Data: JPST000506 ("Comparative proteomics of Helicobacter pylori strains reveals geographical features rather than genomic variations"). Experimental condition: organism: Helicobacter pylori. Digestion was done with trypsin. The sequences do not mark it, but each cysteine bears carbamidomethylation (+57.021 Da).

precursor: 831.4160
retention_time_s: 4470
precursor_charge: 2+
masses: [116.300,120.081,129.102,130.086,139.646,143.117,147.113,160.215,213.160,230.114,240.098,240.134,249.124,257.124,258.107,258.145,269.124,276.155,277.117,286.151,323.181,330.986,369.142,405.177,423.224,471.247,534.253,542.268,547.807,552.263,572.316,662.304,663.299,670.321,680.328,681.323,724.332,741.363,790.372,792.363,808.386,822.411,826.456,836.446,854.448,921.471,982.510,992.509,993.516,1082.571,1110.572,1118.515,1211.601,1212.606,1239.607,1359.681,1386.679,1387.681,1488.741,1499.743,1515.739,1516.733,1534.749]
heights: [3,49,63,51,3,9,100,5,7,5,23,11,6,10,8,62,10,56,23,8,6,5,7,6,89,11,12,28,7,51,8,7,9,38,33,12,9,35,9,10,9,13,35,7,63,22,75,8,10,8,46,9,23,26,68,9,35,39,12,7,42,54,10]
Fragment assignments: 147.11 (y1); 276.16 (y2); 423.22 (y3); 552.26 (y4); 680.33 (y5); 808.39 (y6); 921.47 (y7); 992.51 (y8); 286.15 (b2); 542.27 (b4); 670.32 (b5); 741.36 (b6); 854.45 (b7); 982.51 (b8); 1110.57 (b9); 1239.61 (b10); 1386.68 (b11); 1515.74 (b12); 129.10 (y1-H2O); 130.09 (y1-NH3); 258.15 (y2-H2O); 534.25 (y4-H2O); 662.30 (y5-H2O); 663.30 (y5-NH3); 790.37 (y6-H2O); 269.12 (b2-NH3); 724.33 (b6-NH3); 836.45 (b7-H2O); 826.46 (a7); 1082.57 (a9); 822.41 (precursor-H2O++); 230.11 (int(QE-CO)); 240.10 (int(QE-H2O)); 249.12 (int(EF-CO)); 257.12 (int(QQ)); 258.11 (int(QE)); 277.12 (int(EF)); 405.18 (int(QEF)); 120.08 (imm. F); 1387.68 (b11 isotope); 1516.73 (b12 isotope)
Peptide matches: {"ERQQQALQQEFEK": "99%"}
Mods: none
Error: +0.3 ppm
Share of listed intensity explained: 86%
Cleavages seen: 10 of 12
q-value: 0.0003
Measured neutral mass: 1660.817 Da
Order not fixed by the main ion series: E1-R2